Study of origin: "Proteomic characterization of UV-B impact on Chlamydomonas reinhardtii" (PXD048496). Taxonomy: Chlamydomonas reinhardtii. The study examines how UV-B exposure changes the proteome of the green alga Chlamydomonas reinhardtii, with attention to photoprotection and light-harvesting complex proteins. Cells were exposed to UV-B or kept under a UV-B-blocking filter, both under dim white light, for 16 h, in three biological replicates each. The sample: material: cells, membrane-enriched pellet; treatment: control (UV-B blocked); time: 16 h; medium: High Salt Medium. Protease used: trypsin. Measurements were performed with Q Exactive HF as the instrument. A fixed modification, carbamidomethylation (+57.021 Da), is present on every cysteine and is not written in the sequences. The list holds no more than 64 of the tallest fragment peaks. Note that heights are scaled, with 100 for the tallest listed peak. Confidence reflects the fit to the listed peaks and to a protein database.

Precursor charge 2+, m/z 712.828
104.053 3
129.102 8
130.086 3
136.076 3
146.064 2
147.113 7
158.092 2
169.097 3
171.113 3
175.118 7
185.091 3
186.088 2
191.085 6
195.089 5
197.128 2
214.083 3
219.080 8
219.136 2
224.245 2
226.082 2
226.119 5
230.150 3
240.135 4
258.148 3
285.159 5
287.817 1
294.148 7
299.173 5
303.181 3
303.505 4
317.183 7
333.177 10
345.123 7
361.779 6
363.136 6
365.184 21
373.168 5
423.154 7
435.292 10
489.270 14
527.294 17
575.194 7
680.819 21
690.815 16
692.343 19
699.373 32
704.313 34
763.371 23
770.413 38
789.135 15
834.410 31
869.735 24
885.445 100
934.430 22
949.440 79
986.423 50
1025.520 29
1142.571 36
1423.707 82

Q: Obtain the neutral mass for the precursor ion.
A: M = (m/z − 1.00728) × 2 = 1423.641 Da.

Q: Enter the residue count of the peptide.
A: Peptide length = 14 residues.

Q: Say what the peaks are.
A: imm(M) at 104.05, y1-H2O at 129.10, y1-NH3 at 130.09, y1 at 147.11, a2 at 191.09, b2 at 219.08, y2-CH4SO at 230.15, y2 at 294.15, b4-H2O at 345.12, b4 at 363.14, y3 at 365.18, y6 at 692.34, y7-CH4SO at 699.37, precursor-NH3²⁺ at 704.31, y7 at 763.37, y8-CH4SO at 770.41, y8 at 834.41, y9-CH4SO at 885.45, y9 at 949.44

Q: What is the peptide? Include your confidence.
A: MSSGIDAANNVAM(+15.99)K (99%)

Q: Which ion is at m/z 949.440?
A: m/z 949.440 represents y9, namely the last 9 residues (DAANNVAMK), charge 1+.

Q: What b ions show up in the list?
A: b2 and b4.

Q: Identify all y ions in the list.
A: y1, y2, y3, y6, y7, y8 and y9.